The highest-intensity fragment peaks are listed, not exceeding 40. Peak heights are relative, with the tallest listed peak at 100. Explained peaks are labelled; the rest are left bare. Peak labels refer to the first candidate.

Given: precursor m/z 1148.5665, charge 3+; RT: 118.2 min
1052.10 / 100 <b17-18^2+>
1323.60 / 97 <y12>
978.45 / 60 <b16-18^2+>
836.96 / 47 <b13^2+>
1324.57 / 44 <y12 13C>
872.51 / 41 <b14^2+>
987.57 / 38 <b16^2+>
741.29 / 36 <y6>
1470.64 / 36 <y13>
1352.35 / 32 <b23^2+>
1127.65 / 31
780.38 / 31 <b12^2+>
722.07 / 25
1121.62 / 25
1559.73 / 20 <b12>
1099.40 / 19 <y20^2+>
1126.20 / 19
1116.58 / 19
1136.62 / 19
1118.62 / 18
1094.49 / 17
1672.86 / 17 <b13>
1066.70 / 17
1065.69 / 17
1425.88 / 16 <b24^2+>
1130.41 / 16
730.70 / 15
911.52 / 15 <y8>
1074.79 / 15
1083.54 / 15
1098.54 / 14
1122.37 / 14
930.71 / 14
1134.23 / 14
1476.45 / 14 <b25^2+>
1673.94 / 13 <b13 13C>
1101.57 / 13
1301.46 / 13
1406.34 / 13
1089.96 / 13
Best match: [TMT6plex]-STAEPEEIC[Carbamidomethyl]TLVIAETFPEDAGIFTC[Carbamidomethyl]SAR
Posterior probability: 0.90
Also possible: none found
Chemical formula: C146[13C]4H236N35[15N]O52S2
Theoretical neutral mass: 3442.6475 Da
Error: +8.7 ppm
Explained intensity: 64%
Bond coverage: 10 of 28
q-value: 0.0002
Organism: Homo sapiens
Observed mass: 3442.678 Da

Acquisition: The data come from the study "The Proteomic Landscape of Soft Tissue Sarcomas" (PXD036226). Sample source (organism): Homo sapiens. Sample conditions: material: formalin-fixed paraffin-embedded tumour tissue; clinical group: soft tissue sarcoma; mixed: 10 sarcoma patient samples plus pooled reference; fraction: high-pH fraction 05. Protein cleavage by trypsin. Fragmentation: CID; instrument: Orbitrap Fusion Lumos. The fragment scans are low resolution (about ±0.5 m/z).